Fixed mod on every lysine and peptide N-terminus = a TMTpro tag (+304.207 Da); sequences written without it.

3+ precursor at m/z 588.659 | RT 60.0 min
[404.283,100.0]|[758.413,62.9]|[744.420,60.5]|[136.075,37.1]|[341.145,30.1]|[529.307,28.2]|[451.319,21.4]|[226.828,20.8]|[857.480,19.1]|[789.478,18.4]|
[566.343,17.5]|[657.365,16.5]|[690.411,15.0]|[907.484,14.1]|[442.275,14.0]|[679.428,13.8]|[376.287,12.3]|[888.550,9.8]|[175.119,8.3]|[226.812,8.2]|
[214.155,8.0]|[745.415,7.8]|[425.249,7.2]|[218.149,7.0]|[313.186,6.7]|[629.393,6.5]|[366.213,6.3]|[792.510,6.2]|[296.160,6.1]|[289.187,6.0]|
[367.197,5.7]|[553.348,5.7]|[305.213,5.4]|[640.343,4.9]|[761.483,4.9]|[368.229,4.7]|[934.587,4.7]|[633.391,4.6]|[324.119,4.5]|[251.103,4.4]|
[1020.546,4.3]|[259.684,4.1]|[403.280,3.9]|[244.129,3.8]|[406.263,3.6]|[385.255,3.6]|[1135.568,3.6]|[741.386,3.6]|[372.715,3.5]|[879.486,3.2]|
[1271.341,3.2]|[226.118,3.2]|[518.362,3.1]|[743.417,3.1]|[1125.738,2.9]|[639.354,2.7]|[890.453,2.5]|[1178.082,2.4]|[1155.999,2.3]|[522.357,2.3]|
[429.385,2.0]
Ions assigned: 175.119 is y1 | 385.255 is y3 | 442.275 is y4 | 529.307 is y5 | 657.365 is y6 | 758.413 is y7 | 857.480 is y8 | 1020.546 is y9 | 1135.568 is y10 | 404.283 is b1 | 629.393 is b3 | 744.420 is b4 | 907.484 is b5 | 368.229 is y3-17 | 425.249 is y4-17 | 639.354 is y6-18 | 640.343 is y6-17 | 741.386 is y7-17 | 890.453 is b5-17 | 376.287 is a1 | 879.486 is a5 | 226.118 is int. PQ | 341.145 is int. PQD | 136.075 is imm(Y) | 305.213 is tag ion
Leading candidate: VPQDYVTQSGPLR
Confidence in the match: very high, 99%
Elemental formula: C72[13C]7H127N19[15N]2O24; Intensity explained: 64%; Backbone bonds with an ion: 10 of 12; Precursor neutral mass: 1762.955 Da; Residues the ladder does not order: P2-Q3, P11-L12

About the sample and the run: Digestion: trypsin. The instrument in this experiment was Orbitrap Fusion Lumos.